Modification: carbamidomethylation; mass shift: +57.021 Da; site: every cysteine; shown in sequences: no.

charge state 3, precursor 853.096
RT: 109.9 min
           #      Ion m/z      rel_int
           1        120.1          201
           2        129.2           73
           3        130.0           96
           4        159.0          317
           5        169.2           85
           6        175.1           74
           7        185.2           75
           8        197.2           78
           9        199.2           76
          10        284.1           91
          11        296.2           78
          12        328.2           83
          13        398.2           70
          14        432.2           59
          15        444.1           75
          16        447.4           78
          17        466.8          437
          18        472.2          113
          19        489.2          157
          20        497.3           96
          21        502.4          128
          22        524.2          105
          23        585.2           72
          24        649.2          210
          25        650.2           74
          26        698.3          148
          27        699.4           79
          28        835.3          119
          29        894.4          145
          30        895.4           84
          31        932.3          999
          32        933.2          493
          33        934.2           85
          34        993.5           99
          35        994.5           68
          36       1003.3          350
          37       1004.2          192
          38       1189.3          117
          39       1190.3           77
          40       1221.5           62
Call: LLKDDLPVVIDFWAPWCGPCR (99%)
Formula: C119H177N29O30S2; Intensity explained: 87%; Bonds covered: 14 of 20; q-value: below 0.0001; Stretches of unproven order: L1-D5, I10-D11, P19-C20
Assigned peaks:
| m/z | ion |
|---|---|
| 120.1 | immonium F |
| 159.0 | immonium W |
| 169.2 | b3-H2O++ |
| 175.1 | y1 |
| 199.2 | a2 |
| 284.1 | b5-H2O++ |
| 398.2 | b7++ |
| 432.2 | y3 |
| 466.8 | y7++ |
| 472.2 | y4-NH3 |
| 489.2 | y4 |
| 497.3 | b9++ |
| 502.4 | y8++ |
| 585.2 | b5 |
| 649.2 | y5 |
| 650.2 | y5 M+1 |
| 698.3 | b6 |
| 699.4 | b6 M+1 |
| 835.3 | y6 |
| 894.4 | b8 |
| 895.4 | b8 M+1 |
| 932.3 | y7 |
| 933.2 | y7 M+1 |
| 993.5 | b9 |
| 994.5 | b9 M+1 |
| 1003.3 | y8 |
| 1004.2 | y8 M+1 |
| 1189.3 | y9 |
| 1190.3 | y9 M+1 |
| 1221.5 | b11 |

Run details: Sample from Salmonella phage SPN3US. Conditions of this sample: material: cells; medium: M9CA medium with glucose. The protease used was trypsin. Mass spectrometer used: Orbitrap Fusion Lumos. Fragment m/z values are accurate only to about 0.5.